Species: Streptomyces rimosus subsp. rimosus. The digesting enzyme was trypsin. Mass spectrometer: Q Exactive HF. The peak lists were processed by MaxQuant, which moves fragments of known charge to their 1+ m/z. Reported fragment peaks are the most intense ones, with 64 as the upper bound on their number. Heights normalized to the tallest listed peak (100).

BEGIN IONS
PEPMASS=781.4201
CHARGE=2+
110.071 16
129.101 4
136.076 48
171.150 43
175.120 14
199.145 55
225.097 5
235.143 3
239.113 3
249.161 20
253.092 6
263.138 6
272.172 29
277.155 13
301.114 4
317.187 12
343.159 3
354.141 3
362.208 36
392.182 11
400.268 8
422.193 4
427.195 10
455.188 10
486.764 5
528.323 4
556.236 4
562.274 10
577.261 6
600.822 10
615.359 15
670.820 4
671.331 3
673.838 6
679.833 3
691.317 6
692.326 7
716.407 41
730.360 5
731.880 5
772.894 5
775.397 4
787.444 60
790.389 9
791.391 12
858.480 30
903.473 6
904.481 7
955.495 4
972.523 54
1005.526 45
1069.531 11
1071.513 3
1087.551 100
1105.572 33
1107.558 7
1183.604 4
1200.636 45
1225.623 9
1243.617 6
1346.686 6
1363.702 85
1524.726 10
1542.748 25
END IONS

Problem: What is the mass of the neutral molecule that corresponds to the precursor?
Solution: From (m/z − 1.00728) × 2 we get 1560.826 Da.

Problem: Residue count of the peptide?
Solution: Number of residues: 14.

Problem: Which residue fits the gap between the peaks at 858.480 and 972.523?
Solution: For a gap of 114.043, the match is asparagine (N), with residue mass 114.043.

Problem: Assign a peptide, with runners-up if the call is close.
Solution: VVYLDNAATSQKPR
Probability: 0.99

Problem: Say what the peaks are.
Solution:
  175.120 y1 +R
  272.172 y2 +P
  400.268 y3 +K
  528.323 y4 +Q
  615.359 y5 +S
  716.407 y6 +T
  787.444 y7 +A
  858.480 y8 +A
  972.523 y9 +N
  486.764 y9++
  1087.551 y10 +D
  1200.636 y11 +L
  600.822 y11++
  1363.702 y12 +Y
  199.145 b2 +VV
  362.208 b3 +Y
  775.397 b7
  955.495 y9-NH3
  1069.531 y10-H2O
  1183.604 y11-NH3
  673.838 y12-NH3++
  171.150 a2
  235.143 VY-CO internal
  249.161 YL-CO internal
  263.138 VY internal
  277.155 YL internal
  301.114 DNA internal
  343.159 LDN internal
  392.182 YLD internal
  136.076 imm Y

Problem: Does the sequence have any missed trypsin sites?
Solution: None present.